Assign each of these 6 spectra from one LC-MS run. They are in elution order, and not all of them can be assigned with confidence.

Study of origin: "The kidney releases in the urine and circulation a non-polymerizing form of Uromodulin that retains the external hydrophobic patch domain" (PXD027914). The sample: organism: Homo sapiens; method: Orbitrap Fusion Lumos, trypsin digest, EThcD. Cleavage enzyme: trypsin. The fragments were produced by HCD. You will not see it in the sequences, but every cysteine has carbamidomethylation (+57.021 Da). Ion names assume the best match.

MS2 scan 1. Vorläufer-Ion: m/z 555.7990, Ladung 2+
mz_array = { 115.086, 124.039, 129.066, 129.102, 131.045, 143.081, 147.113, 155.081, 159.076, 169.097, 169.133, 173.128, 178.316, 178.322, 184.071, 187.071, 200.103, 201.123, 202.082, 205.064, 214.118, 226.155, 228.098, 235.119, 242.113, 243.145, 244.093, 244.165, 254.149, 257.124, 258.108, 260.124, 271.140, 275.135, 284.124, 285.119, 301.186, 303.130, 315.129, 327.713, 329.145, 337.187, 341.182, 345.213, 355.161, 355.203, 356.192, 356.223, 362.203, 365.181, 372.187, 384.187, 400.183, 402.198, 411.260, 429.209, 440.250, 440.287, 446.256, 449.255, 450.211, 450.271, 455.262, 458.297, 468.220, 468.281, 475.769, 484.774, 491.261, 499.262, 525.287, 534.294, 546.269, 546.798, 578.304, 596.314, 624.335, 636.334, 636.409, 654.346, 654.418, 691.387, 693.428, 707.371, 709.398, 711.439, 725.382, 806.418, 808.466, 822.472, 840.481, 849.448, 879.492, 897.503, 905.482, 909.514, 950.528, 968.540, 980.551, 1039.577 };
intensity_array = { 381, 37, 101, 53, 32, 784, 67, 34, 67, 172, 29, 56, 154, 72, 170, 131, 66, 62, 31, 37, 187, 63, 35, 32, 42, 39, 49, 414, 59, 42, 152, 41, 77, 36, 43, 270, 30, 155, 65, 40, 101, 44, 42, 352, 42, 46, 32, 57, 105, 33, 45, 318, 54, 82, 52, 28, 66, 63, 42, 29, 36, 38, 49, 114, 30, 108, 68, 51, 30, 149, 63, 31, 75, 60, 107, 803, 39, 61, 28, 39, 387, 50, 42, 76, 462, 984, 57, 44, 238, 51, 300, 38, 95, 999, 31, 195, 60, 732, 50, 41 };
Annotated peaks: y(6) at 596.314 | y(7) at 709.398 | b(4)-H2O at 384.187 | b(3)-H2O at 285.119 | y(8) at 808.466 | y(9) at 909.514 | b(2)-H2O at 184.071 | b(3) at 303.130 | y(5) at 499.262 | y(6)-H2O at 578.304 | y(4) at 362.203 | b(4) at 402.198 | y(1) at 147.113 | prec-H2O 2+ at 546.798 | y(1)-H2O at 129.102 | internal TVLP at 411.260 | y(7)-H2O at 691.387 | y(10) at 980.551 | y(9) 2+ at 455.262 | y(7) 2+ at 355.203 | b(8) at 806.418 | y(9)-H2O 2+ at 446.256 | internal PHGTG at 450.211 | a(3) at 275.135 | b(1) at 131.045 | b(2) at 202.082
Best hit: (carb)-SATVLPHGTGK (prob. 80%)

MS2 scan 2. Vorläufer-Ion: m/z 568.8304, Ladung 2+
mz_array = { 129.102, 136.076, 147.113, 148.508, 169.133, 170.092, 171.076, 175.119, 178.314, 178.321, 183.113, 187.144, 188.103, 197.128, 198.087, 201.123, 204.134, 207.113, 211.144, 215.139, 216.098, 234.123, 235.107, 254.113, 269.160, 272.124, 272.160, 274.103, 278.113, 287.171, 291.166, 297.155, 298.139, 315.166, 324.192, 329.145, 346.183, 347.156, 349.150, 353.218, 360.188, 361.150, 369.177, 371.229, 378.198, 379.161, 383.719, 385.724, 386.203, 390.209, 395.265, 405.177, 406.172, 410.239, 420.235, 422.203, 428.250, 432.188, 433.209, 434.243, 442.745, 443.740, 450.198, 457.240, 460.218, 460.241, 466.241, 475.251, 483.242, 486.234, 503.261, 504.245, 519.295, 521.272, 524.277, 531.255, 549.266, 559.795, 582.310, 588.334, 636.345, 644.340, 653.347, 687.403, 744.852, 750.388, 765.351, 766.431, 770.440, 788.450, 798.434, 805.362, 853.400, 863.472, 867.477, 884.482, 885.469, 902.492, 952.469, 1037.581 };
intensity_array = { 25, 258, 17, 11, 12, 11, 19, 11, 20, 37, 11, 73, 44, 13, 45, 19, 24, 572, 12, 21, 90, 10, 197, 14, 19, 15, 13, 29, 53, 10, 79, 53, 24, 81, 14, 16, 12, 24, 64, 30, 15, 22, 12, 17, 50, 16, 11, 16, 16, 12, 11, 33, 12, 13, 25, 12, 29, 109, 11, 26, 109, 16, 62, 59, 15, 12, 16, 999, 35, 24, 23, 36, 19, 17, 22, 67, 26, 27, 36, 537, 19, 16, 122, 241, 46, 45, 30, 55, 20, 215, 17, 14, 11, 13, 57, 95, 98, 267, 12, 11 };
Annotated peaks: y(6) at 653.347 | y(8) at 867.477 | y(7) at 766.431 | y(5) at 582.310 | y(4) at 483.242 | b(4)-H2O at 353.218 | y(8) 2+ at 434.243 | a(2) at 129.102 | y(10) 2+ at 519.295 | b(4) at 371.229 | y(3) at 346.183 | y(10) at 1037.581 | y(7) 2+ at 383.719 | y(1) at 175.119
Best hit: VGLTIAVHNGR (prob. 90%)

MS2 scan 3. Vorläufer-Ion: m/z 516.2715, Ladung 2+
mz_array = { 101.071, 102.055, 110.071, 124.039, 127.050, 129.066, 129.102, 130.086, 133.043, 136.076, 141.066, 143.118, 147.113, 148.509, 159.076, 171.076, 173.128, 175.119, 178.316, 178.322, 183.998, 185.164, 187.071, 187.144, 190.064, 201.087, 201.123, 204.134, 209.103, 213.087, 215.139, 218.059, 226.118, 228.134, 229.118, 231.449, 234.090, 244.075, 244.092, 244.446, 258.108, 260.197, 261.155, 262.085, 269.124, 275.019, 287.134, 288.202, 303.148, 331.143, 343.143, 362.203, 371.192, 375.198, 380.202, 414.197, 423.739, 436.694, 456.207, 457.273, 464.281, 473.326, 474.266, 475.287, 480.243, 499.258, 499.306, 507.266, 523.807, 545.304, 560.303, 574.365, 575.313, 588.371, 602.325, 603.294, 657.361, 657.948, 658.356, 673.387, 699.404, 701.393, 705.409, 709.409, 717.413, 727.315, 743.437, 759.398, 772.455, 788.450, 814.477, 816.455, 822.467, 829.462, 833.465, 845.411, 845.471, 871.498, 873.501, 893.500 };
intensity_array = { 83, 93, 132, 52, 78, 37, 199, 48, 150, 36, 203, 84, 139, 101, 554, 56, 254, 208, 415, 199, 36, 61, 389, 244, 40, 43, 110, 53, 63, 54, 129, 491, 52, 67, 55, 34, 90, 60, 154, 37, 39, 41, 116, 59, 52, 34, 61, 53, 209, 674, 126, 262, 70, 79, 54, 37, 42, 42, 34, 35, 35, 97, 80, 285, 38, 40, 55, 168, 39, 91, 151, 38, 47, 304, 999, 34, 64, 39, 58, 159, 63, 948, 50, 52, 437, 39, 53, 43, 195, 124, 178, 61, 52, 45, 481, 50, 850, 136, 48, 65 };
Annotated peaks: y(9) at 845.471 | a(2) at 159.076 | y(7) at 717.413 | b(2) at 187.071 | y(6) at 588.371 | y(5) at 475.287 | y(4) at 362.203 | y(1)-H2O at 129.102 | prec-H2O 2+ at 507.266 | b(3) at 244.092 | y(1) at 147.113 | y(8) at 788.450 | y(3) at 261.155 | E immonium at 102.055 | internal GAEL at 371.192 | y(7)-H2O at 699.404 | y(2) at 204.134 | y(1)-NH3 at 130.086 | internal EGA at 258.108 | y(5)-H2O at 457.273
Best hit: GEGAELLTGGK (prob. 80%); GEGAQ(deam)LLTGGK (prob. 10%)
More than one peptide fits the precursor and some of the fragments.

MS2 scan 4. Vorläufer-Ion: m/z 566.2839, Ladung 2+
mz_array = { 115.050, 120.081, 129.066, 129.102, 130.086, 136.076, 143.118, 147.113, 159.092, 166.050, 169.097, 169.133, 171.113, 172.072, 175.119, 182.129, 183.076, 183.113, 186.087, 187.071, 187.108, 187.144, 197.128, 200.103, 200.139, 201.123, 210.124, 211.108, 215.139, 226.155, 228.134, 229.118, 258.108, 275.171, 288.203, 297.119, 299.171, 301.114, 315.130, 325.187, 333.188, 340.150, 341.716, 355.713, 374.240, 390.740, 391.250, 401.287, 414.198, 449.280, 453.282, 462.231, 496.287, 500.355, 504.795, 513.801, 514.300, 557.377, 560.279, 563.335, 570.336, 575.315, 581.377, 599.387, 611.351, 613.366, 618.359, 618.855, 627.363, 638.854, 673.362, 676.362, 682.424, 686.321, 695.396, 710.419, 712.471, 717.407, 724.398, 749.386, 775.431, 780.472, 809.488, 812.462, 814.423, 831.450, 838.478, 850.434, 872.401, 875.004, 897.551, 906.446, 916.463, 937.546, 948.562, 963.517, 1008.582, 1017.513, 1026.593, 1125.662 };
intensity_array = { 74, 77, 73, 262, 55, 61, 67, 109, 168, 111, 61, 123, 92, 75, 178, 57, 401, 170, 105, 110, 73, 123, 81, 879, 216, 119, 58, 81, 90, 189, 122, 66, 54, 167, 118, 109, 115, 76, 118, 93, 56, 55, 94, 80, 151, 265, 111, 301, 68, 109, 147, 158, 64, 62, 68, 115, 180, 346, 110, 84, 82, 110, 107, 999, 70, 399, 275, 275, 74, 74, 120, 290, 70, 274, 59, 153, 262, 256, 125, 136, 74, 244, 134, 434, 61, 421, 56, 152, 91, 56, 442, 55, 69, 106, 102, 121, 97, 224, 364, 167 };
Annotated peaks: y(7) at 831.450 | y(5) at 557.377 | y(3) at 401.287 | y(6) at 717.407 | y(9) at 1017.513 | y(1) at 175.119 | y(2) at 288.203 | b(3) at 301.114 | b(2) at 172.072 | b(1) at 115.050 | y(4) at 500.355 | y(7)-NH3 at 814.423
Best hit: (carb)-AGENCGVLLR (prob. 40%)

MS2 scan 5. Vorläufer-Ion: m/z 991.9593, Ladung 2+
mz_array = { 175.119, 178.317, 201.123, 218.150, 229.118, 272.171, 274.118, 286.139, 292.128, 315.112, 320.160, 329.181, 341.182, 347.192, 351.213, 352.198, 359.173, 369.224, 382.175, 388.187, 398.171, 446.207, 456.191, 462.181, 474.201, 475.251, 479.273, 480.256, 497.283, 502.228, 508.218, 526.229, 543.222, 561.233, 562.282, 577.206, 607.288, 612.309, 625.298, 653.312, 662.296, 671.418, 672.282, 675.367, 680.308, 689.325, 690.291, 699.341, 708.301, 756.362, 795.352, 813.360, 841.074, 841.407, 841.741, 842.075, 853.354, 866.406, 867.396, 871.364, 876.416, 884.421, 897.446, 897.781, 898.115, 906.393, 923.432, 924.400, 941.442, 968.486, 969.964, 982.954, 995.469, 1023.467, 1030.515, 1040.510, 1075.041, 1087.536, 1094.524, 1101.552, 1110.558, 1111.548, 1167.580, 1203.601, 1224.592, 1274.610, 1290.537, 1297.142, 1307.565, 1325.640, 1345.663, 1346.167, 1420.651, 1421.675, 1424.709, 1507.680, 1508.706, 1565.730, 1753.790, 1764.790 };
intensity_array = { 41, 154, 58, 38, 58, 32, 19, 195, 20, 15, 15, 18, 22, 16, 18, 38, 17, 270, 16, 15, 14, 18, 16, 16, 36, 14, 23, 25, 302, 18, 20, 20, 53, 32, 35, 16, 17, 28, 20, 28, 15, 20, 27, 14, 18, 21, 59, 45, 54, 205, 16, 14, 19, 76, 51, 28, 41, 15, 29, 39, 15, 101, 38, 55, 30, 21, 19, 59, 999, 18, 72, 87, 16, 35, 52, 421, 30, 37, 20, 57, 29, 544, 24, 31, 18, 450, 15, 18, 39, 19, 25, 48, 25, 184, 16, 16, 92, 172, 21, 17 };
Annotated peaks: y(9) at 941.442 | y(11) at 1111.548 | y(12) at 1274.610 | y(10) at 1040.510 | y(4) at 497.283 | y(3) at 369.224 | y(7) at 756.362 | b(3) at 286.139 | y(13) at 1421.675 | y(15) at 1565.730 | y(8) at 884.421 | y(14) at 1508.706 | b(7)-H2O at 690.291 | b(2) at 229.118 | a(2) at 201.123 | b(7) at 708.301 | b(6)-H2O at 543.222 | y(6) at 699.341 | y(1) at 175.119 | b(8)-H2O at 853.354 | b(8) at 871.364 | y(3)-NH3 at 352.198 | b(5) at 474.201 | b(10)-H2O at 1023.467 | b(6) at 561.233 | y(2) at 272.171 | y(8)-NH3 at 867.396 | y(5) at 612.309 | y(4)-NH3 at 480.256 | y(4)-H2O at 479.273 | y(17) at 1753.790 | internal GSF at 292.128 | y(11)-NH3 at 1094.524 | y(9)-H2O at 923.432 | internal GSF-H2O at 274.118 | y(3)-H2O at 351.213 | a(7) at 680.308 | a(5) at 446.207 | internal LGMG at 359.173 | internal FYA at 382.175 | b(5)-H2O at 456.191 | y(8)-H2O at 866.406 | internal SFY at 398.171
Best hit: DLGMGSFYAVGQGSDQPPR with an M+1 precursor (prob. 99%)

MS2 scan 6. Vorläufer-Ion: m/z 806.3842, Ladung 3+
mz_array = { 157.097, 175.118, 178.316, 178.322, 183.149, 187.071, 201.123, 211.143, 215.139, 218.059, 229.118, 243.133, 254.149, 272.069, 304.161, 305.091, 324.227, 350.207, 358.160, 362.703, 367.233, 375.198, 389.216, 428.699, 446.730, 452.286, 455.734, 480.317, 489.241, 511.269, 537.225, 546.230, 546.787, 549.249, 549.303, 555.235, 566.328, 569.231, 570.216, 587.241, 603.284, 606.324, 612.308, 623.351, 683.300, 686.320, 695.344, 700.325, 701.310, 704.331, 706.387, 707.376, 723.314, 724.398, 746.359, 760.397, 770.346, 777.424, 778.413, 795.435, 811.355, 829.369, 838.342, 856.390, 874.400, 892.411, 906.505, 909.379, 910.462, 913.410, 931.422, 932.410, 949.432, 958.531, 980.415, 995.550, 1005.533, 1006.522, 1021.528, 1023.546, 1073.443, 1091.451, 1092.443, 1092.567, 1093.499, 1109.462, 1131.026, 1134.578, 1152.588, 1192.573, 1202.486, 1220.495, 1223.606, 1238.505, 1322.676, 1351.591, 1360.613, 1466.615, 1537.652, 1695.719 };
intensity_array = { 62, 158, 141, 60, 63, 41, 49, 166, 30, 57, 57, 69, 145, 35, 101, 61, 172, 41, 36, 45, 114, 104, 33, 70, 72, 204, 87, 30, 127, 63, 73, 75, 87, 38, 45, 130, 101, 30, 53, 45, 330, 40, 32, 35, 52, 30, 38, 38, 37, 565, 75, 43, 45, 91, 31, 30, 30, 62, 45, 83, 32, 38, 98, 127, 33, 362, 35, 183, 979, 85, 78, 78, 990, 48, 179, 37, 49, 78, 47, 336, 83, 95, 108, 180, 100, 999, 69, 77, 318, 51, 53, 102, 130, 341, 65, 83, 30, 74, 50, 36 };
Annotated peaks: y(10) at 1109.462 | y(9) at 949.432 | y(6) at 704.331 | y(8) at 892.411 | y(11) at 1238.505 | y(5) at 603.284 | internal PLIQ at 452.286 | internal PLI at 324.227 | internal PL at 211.143 | y(1) at 175.118 | b(2) at 254.149 | y(10) 2+ at 555.235 | y(4) at 489.241 | b(3) at 367.233 | y(10)-NH3 at 1092.443 | y(3) at 375.198 | y(11)-H2O at 1220.495 | y(2) at 304.161 | internal PLIQN at 566.328 | y(10)-H2O at 1091.451 | y(12) at 1351.591 | y(9)-NH3 at 932.410 | y(9)-H2O at 931.422 | y(10)-H2O 2+ at 546.230 | y(13) at 1466.615 | y(21) 2+ at 1131.026 | internal IE at 243.133 | internal PL-CO at 183.149 | b(1) at 157.097 | internal CGS at 305.091 | internal CG at 218.059 | internal DI at 229.118 | y(14) at 1537.652 | internal DI-CO at 201.123 | internal AD at 187.071 | internal DIE at 358.160 | y(16) at 1695.719 | internal PLIQNG at 623.351 | y(8)-H2O at 874.400 | y(6)-H2O at 686.320 | b(4) at 480.317 | internal IE-CO at 215.139
Best hit: (carb)-IPLIQNGTADIECGSTTNNAER (prob. 45%); (carb)-IPLIQNGTADLECGSTTNNAER (prob. 45%)
Leucine and isoleucine cannot be told apart here.